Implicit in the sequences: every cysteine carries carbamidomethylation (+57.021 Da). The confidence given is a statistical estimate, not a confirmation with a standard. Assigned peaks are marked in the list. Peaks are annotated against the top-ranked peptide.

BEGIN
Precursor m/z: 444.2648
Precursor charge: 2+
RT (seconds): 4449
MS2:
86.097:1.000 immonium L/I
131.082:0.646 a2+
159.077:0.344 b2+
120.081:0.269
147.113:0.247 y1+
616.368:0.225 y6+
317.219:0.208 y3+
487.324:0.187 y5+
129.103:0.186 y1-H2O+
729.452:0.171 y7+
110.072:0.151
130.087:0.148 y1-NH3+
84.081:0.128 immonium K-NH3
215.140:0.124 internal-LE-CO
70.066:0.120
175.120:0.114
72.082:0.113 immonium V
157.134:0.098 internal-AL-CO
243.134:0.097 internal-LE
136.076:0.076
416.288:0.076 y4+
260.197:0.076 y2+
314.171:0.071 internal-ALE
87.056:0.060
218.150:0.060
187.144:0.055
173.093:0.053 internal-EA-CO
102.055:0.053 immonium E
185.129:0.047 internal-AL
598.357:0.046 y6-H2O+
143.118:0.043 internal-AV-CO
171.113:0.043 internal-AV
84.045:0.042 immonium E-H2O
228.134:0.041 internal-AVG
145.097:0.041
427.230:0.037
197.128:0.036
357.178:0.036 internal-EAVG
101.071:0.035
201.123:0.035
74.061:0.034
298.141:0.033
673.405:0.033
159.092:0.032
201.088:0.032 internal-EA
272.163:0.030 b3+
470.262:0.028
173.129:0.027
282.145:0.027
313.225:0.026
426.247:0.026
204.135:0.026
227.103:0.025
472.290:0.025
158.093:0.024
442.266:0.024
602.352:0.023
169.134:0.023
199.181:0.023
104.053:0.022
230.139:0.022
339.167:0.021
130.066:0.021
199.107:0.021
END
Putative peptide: SALEAVGLK
ID confidence: high, 99%
Competing matches: n/a
Chemical formula: C39H70N10O13
Theoretical neutral mass: 886.5124 Da
Precursor mass error: +3.0 ppm
Explained intensity: 74%
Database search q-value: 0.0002
Protein match: Kynurenine 3-monooxygenase (kmo-1, Q21795)
Location: 57-65
Observed mass: 886.515 Da
Stretches of unproven order: S1-A2

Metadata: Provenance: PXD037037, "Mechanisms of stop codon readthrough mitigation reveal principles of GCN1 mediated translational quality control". Species in the dataset: Caenorhabditis elegans and Homo sapiens. Protease: trypsin. Acquired on Q Exactive HF with HCD.